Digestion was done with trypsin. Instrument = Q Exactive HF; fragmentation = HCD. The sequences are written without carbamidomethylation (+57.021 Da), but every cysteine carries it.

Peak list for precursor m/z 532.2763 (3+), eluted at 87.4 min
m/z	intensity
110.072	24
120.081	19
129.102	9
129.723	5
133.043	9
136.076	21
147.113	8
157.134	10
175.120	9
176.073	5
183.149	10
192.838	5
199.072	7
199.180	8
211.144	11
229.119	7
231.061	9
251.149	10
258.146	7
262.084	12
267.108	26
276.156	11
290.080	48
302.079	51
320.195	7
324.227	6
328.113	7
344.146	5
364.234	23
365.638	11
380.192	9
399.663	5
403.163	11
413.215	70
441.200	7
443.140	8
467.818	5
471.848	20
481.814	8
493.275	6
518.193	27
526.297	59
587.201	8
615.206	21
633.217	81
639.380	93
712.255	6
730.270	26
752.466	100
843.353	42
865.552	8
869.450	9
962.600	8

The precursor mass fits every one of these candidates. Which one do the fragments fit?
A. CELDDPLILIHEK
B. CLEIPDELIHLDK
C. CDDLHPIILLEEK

Which one? A, CELDDPLILIHEK.

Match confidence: very high
Peak labels:
- 752.466: y6
- 639.380: y5
- 633.217: b5
- 413.215: y3
- 526.297: y4
- 290.080: b2
- 843.353: b7
- 518.193: b4
- 267.108: int. HE
- 730.270: b6
- 110.072: imm. H
- 364.234: int. LIH
- 615.206: b5-H2O
- 262.084: a2
- 403.163: b3
- 211.144: int. PL
- 276.156: y2
- 183.149: int. PL-CO
- 251.149: int. IH
- 231.061: int. DD
- 380.192: int. IHE
- 133.043: a1
- 129.102: y1-H2O
- 962.600: y8
- 147.113: y1
- 865.552: y7
- 258.146: y2-H2O
- 441.200: int. LDDP
- 320.195: y5++
- 328.113: int. DDP
- 229.119: int. LD
- 493.275: int. LIHE
- 324.227: int. PLI
- 712.255: b6-H2O
- 344.146: int. LDD